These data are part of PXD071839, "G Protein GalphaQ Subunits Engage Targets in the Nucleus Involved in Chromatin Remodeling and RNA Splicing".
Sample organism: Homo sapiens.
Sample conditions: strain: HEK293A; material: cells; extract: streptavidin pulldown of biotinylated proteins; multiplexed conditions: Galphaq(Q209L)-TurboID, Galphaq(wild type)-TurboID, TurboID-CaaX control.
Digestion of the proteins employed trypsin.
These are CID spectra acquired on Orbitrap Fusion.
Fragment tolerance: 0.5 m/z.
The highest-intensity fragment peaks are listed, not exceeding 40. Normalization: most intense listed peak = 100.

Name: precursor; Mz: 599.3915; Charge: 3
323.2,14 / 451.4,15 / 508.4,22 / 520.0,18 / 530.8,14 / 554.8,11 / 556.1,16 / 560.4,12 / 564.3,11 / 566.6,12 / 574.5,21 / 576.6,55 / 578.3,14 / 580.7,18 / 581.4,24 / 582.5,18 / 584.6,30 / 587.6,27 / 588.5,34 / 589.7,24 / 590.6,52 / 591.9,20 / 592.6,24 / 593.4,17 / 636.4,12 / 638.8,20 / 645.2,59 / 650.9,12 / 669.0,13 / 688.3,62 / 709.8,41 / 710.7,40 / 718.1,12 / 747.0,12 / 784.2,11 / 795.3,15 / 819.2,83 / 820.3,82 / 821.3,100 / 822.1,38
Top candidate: [TMTpro]-K[TMTpro]LSTIHGK[TMTpro], probability 95%
Modified residues: a TMTpro tag on the N-terminus, a TMTpro tag on K1 and a TMTpro tag on K8 | Formula: C63[13C]21H145N15[15N]6O20 | Calculated mass: 1795.1501 Da | Share of listed intensity explained: 17% | Cleavages seen: 5 of 7 | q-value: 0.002 | From protein: Dedicator of cytokinesis protein 7 (DOCK7, Q96N67) | Residues the ladder does not order: L2-T4
Ion assignments: {"323.2": "y(3)++", "451.4": "y(1)", "508.4": "y(2)", "520.0": "b(4)++", "530.8": "y(7)++", "576.6": "b(5)++", "645.2": "y(3) or b(6)++"}